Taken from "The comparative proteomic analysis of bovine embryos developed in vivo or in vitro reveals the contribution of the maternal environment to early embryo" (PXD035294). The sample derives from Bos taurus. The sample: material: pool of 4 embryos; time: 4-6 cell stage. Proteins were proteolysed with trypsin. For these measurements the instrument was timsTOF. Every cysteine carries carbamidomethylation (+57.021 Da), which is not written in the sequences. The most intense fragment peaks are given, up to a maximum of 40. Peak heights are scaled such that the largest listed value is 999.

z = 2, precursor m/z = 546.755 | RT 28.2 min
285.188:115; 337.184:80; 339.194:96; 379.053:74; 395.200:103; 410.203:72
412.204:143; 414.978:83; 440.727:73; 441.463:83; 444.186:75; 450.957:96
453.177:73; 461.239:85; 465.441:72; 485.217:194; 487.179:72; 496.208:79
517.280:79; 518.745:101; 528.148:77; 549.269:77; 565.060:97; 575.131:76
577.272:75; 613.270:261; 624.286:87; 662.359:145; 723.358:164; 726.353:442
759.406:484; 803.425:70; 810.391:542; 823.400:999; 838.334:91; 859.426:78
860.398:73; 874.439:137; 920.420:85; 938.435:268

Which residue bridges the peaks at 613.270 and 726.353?
The gap is 113.083, which matches leucine or isoleucine (L/I), residue mass 113.084.

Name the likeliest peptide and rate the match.
GPDPLQYM[+15.9949]R [99%]

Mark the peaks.
485.217 [y3], 613.270 [y4], 726.353 [y5], 823.400 [y6], 412.204 [y6^2], 938.435 [y7], 549.269 [y4-CH4SO], 662.359 [y5-CH4SO], 759.406 [y6-CH4SO], 920.420 [y7-H2O]

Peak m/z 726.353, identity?
m/z 726.353 represents y5, namely the last 5 residues (LQYMR), charge 1+.

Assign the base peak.
m/z 823.400 is due to y6, that is, the last 6 residues (PLQYMR), charge 1+.

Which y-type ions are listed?
y3, y4, y5, y6 and y7.

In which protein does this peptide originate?
Collagen alpha-1(II) chain (COL2A1, P02459), residues 1232 to 1240.